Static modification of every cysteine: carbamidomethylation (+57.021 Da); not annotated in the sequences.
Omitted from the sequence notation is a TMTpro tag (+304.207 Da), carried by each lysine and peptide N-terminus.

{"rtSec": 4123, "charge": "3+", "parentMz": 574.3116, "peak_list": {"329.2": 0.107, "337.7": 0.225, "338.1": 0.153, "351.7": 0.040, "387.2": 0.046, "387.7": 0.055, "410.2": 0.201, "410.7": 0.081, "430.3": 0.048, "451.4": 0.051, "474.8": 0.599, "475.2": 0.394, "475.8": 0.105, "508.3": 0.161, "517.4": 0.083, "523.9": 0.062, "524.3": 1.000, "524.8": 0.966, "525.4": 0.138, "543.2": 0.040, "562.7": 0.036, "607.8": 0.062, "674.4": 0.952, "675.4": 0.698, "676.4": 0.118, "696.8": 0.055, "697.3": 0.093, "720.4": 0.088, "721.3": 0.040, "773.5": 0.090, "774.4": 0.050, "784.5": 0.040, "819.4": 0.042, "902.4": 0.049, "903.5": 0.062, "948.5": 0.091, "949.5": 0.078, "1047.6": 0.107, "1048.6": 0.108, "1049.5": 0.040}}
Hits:
1) DAGTAVEVPFTPGR - 0.90
PTMs: only the fixed ones
Molecular formula: C70[13C]7H122N18[15N]2O24
Monoisotopic mass: 1719.9116 Da
Precursor error: +0.8 ppm
Species: Streptomyces formicae
Neutral mass: 1719.913 Da
Order not fixed by the main ion series: D1-A5, P9-F10, P12-R14
Matched peaks:
329.2,y3
337.7,y6^2+
387.7,y7^2+
410.2,b6^2+
430.3,y4
474.8,b7^2+
524.3,b8^2+
674.4,y6
697.3,b11^2+
720.4,b5
721.3,b5 isotope
773.5,y7
774.4,y7 isotope
819.4,b6
902.4,y8
948.5,b7
1047.6,b8

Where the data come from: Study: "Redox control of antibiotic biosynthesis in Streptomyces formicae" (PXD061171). The material is from Streptomyces formicae. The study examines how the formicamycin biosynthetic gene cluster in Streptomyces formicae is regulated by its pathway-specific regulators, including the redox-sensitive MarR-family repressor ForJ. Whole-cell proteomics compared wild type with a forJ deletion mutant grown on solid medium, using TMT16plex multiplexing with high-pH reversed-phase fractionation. Recorded for this sample: material: whole-cell biomass; medium: SFM agar; time: 5 days growth. Proteins were digested with trypsin. Peptides were fragmented with CID and the spectra were recorded on Orbitrap Eclipse. MS2 resolution: low (0.5 m/z tolerance).